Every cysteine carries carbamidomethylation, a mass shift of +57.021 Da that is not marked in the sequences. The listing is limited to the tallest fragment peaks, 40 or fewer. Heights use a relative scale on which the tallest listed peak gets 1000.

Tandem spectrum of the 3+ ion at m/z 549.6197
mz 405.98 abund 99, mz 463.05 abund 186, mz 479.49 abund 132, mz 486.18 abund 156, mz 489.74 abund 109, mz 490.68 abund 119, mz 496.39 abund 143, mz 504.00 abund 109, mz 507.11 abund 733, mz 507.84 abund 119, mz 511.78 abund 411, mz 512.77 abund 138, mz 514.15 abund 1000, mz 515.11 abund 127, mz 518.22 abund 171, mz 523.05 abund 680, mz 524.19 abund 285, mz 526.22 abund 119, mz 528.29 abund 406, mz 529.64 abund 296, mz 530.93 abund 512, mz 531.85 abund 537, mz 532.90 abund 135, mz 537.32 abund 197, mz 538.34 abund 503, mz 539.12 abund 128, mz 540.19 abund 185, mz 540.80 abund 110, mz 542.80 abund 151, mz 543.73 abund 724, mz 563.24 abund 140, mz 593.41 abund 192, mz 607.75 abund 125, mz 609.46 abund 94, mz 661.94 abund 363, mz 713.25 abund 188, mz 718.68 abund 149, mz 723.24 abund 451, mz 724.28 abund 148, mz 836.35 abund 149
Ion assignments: 563.24 (y7); 723.24 (y8); 836.35 (y9); 593.41 (y12(2+)); 661.94 (y13(2+)); 718.68 (y14(2+)); 511.78 (y15(3+)); 463.05 (b8(2+)); 542.80 (b9(2+)); 543.73 (precursor-H2O(3+)); 724.28 (y8+i)
Top candidate: NPLHIHVICGGSGASK
ID confidence: highly likely
PTMs: only the fixed ones
Chemical formula: C70H115N23O21S
Theoretical neutral mass: 1645.8359 Da
Precursor mass error: +0.9 ppm
Share of listed intensity explained: 29%
Bond coverage: 7 of 15
Neutral mass: 1645.837 Da
Residues whose order the peaks leave open: I5-V7, G10-K16

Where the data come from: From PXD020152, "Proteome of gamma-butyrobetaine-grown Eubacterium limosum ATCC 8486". The material is from Eubacterium limosum. Recorded for this sample: strain: ATCC 8486; genome: CP019962.1; material: cells; treatment: gamma-butyrobetaine as growth substrate; dose: 50 mM; medium: defined anaerobic low salt medium. Proteins were digested with trypsin. Mass spectrometer used: Orbitrap Fusion. Fragment tolerance: 0.5 m/z.